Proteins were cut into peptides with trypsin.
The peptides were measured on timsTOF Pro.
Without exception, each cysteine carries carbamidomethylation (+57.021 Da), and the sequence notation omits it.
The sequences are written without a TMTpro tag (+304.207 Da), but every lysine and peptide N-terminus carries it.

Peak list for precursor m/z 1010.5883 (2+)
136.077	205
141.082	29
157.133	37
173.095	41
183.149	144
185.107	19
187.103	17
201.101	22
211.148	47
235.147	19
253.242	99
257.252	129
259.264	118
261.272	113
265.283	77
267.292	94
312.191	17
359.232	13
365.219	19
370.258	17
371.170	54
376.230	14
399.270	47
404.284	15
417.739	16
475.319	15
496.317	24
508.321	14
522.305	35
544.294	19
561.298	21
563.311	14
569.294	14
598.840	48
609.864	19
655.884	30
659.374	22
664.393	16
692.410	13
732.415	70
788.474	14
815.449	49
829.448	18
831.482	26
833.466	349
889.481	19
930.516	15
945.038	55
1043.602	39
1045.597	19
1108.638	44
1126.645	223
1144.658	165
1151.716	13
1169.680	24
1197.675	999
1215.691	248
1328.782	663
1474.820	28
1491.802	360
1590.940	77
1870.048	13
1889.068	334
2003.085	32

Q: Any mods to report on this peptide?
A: No, there is none to report.

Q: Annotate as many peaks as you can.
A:
* 359.232 = y3 +NLI
* 692.410 = y6 +YVA
* 404.284 = b1 +V
* 475.319 = b2 +A
* 732.415 = b4 +EQ
* 833.466 = b5 +T
* 930.516 = b6 +P
* 1043.602 = b7 +L
* 1144.658 = b8 +T
* 1215.691 = b9 +A
* 1328.782 = b10 +L
* 1889.068 = b15
* 1169.680 = y11-H2O
* 815.449 = b5-H2O
* 1126.645 = b8-H2O
* 1197.675 = b9-H2O
* 1474.820 = b11-NH3
* 312.191 = int(TPL)
* 659.374 = int(PLTALY)
* 136.077 = imm. Y

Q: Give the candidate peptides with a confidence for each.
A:
#1 VAEQTPLTALYVANLI (99%)

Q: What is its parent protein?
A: aldehyde dehydrogenase (NAD(+)) (H671_4g11405, A0A061IA65), residues 1159 to 1174; it is shared, with other genes numbering 2.